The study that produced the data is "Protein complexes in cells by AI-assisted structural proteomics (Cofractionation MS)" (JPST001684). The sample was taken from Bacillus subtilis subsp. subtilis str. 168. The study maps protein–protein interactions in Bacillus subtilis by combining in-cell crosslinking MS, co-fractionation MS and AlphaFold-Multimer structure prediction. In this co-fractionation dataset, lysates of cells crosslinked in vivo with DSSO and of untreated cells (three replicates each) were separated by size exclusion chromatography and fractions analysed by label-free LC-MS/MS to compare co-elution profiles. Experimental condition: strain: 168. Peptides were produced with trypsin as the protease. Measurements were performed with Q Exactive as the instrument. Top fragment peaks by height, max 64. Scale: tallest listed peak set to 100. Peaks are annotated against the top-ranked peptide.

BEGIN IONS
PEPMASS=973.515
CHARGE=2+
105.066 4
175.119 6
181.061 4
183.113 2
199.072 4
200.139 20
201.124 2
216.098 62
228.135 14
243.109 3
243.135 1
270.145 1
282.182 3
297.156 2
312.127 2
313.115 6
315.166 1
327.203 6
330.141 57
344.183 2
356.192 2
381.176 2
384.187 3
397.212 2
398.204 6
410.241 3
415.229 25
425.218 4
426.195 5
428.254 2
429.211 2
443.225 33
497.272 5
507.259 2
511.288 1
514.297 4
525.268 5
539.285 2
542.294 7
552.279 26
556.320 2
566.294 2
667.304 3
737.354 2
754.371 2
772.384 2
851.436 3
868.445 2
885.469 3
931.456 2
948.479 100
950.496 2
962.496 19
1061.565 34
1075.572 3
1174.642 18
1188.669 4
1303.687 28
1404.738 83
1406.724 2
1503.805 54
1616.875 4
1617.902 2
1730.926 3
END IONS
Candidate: no confident match
Neutral mass: 1945.015 Da